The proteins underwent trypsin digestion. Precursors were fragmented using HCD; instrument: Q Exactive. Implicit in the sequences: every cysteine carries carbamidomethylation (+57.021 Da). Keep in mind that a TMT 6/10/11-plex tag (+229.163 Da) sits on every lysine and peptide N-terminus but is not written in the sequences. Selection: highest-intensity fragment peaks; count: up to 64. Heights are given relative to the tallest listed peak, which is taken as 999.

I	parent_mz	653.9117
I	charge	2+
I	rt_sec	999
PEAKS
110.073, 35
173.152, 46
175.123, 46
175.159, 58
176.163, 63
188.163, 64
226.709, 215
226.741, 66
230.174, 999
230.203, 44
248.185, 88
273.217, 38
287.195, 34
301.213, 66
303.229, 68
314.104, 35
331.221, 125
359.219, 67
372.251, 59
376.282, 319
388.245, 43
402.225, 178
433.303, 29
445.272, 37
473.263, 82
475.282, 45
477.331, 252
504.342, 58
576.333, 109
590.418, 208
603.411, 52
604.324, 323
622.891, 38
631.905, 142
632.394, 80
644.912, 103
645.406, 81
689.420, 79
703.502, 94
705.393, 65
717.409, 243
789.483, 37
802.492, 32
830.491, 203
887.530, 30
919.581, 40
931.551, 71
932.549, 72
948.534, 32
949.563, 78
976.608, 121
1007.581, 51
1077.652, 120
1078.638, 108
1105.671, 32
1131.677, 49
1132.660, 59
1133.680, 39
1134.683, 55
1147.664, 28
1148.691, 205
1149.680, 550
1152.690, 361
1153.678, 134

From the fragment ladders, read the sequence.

The neutral mass of the precursor (m/z 653.9117, 2+) is 1305.809 Da.

Starting from water plus a proton (19.018), the y series reads from the C-terminus:
y1 376.282: +357.264 = K(+229.16)
y2 477.331: +101.049 = T
y3 590.418: +113.087 = L/I
y4 703.502: +113.084 = L/I
y6 919.581: +216.079 = a gap (could be D + T, or E + S, in either order)
y7 976.608: +57.027 = G
What remains between the final y ion and the whole peptide (MH+)? 330.21 = T with the terminal +229.16

b-ion ladder, read starting at the N-terminus, from a single proton (1.007):
b1 331.221: +330.214 = T with the terminal +229.16
b2 388.245: +57.024 = G
b3 475.282: +87.037 = S
b4 604.324: +129.042 = E
b5 717.409: +113.085 = L/I
b6 830.491: +113.082 = L/I
b7 931.551: +101.060 = T
From: last b ion; to: whole peptide (MH+ - H2O); difference: 357.25 = K(+229.16)

Result: TGSEILTK, 1305.791 Da (calculated). The masses do not tell L from I, so that choice is not read from the ladders.

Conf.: 99%
Fragment assignments: 230.174 is tag ion, 303.229 is a1, 331.221 is b1, 376.282 is y1, 388.245 is b2, 475.282 is b3, 477.331 is y2, 576.333 is a4, 590.418 is y3, 604.324 is b4, 644.912 is parent-H2O(2+), 645.406 is parent-NH3(2+), 689.420 is a5, 703.502 is y4, 717.409 is b5, 802.492 is a6, 830.491 is b6, 919.581 is y6, 931.551 is b7, 932.549 is b7 isotope, 976.608 is y7